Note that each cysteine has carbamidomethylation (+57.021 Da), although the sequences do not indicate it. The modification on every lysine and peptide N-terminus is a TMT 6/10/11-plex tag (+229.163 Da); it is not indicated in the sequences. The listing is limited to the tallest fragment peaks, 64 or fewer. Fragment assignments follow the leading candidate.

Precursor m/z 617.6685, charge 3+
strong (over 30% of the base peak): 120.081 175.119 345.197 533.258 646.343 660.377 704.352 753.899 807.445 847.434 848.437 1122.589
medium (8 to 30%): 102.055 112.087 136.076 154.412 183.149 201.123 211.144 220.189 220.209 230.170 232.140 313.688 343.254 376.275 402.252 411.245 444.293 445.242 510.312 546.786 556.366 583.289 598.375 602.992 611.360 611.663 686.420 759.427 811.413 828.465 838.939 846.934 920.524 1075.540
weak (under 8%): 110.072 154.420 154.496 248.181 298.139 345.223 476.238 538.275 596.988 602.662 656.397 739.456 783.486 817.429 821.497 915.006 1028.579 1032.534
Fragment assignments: y1 at 175.119 | y2 at 232.140 | y3 at 345.223 | y4 at 444.293 | y6 at 686.420 | y10^2 at 546.786 | y14^2 at 753.899 | b1 at 345.197 | b2 at 476.238 | b3 at 533.258 | b4 at 646.343 | b5 at 759.427 | y10-17 at 1075.540 | y10-17^2 at 538.275 | p-18^3 at 611.663 | E immonium at 102.055 | R-17 immonium at 112.087 | tag ion at 230.170
Best match: DMGLIPGTEIEVIGR, carrying a sodium ion in place of a proton (+21.982 Da) at an undetermined site (confidence 90%)
Species: Oceanidesulfovibrio marinus

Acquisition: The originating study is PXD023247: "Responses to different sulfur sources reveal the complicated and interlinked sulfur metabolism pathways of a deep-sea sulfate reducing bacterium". The origin of the sample is Oceanidesulfovibrio marinus. Sample conditions: run type: fraction series; strain: CS1; material: cells. Enzymatic digestion was performed using trypsin. Instrument used: Q Exactive Plus. Fragmentation used: HCD.